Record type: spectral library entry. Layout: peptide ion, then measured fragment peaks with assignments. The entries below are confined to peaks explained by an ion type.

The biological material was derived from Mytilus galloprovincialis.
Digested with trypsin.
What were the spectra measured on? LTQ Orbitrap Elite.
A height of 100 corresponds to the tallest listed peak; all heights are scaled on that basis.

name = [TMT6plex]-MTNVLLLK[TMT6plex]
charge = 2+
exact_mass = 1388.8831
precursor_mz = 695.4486
#mz,Abundance %,Ion
230.170,100.00,intact tag
788.453,35.75,b5
675.371,21.51,b4
576.302,18.51,b3
901.541,18.49,b6
376.276,16.40,y1
715.528,12.50,y4
647.375,11.16,a4
489.360,10.20,y2
333.216,9.79,a1
602.442,9.63,y3
1029.684,8.54,y7
361.211,8.14,b1
462.258,7.24,b2
548.306,6.52,a3
1014.622,5.05,b7
Probability: 99%

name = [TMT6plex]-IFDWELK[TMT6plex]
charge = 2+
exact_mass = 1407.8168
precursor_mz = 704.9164
#mz,Abundance %,Ion
230.170,100.00,intact tag
605.350,75.23,b3
804.483,48.98,y4
315.259,40.20,a1
376.276,31.36,y1
343.255,29.08,b1
1066.580,28.36,y6
920.468,28.34,b5
489.360,25.41,y2
1033.552,17.84,b6
490.323,13.53,b2
919.501,11.62,y5
791.424,11.53,b4
763.434,8.85,a4
159.092,8.49,immonium W
618.401,7.20,y3
600.389,3.99,y3-H2O
120.081,3.87,immonium F
431.158,3.18,internal DWE
Probability: 99%

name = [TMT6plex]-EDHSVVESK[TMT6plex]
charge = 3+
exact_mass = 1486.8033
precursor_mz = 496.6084
#mz,Abundance %,Ion
474.238,100.00,b2
592.348,87.11,y3
691.417,70.02,y4
463.306,51.61,y2
110.071,49.24,immonium H
611.297,39.09,b3
698.327,35.69,b4
230.170,25.90,intact tag
376.275,18.03,y1
670.334,12.90,a4
680.318,10.48,b4-H2O
583.301,10.10,a3
574.336,9.68,y3-H2O
790.483,9.52,y5
877.510,6.64,y6
359.212,5.80,b1
340.663,5.21,b4-H2O^2
102.055,4.29,immonium E
797.394,3.93,b5
225.098,3.38,internal HS
Probability: 99%